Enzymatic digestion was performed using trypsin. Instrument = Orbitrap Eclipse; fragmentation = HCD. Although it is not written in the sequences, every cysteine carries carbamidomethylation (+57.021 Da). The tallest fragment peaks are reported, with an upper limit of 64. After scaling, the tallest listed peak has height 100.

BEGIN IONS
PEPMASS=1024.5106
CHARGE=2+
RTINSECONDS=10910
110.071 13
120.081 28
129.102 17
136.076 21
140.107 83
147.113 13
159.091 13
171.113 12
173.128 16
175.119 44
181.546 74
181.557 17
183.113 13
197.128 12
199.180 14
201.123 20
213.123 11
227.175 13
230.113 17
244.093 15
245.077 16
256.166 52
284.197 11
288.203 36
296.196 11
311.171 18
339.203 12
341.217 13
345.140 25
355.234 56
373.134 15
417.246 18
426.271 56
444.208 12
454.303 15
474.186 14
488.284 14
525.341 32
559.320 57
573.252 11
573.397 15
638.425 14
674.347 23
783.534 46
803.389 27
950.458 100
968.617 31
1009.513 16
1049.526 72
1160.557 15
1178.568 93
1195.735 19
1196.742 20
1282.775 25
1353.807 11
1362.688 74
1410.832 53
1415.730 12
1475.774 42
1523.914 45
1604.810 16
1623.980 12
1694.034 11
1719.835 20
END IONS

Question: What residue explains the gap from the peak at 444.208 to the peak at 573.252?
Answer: A residue mass of 129.043, that of glutamate (E), matches the observed gap of 129.044.

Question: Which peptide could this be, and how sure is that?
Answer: VTQDELK(prop)EVFEDAAEIR
Conf.: probable
Competing matches: none close

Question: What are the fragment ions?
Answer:
| m/z | ion |
|---|---|
| 120.081 | immonium F |
| 173.128 | a2 |
| 175.119 | y1 |
| 183.113 | b2-H2O |
| 201.123 | b2 |
| 230.113 | int. TQ |
| 244.093 | int. QD |
| 245.077 | int. DE |
| 288.203 | y2 |
| 311.171 | b3-H2O |
| 345.140 | int. TQD |
| 373.134 | int. QDE |
| 417.246 | y3 |
| 444.208 | b4 |
| 474.186 | int. TQDE |
| 488.284 | y4 |
| 559.320 | y5 |
| 573.252 | b5 |
| 674.347 | y6 |
| 803.389 | y7 |
| 950.458 | y8 |
| 1049.526 | y9 |
| 1160.557 | y10-H2O |
| 1178.568 | y10 |
| 1362.688 | y11 |
| 1475.774 | y12 |
| 1604.810 | y13 |
| 1719.835 | y14 |

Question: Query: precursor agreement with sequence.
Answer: The calculated m/z is 1024.5128, so the error is -2.1 ppm.

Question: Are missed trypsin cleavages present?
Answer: The peptide contains none.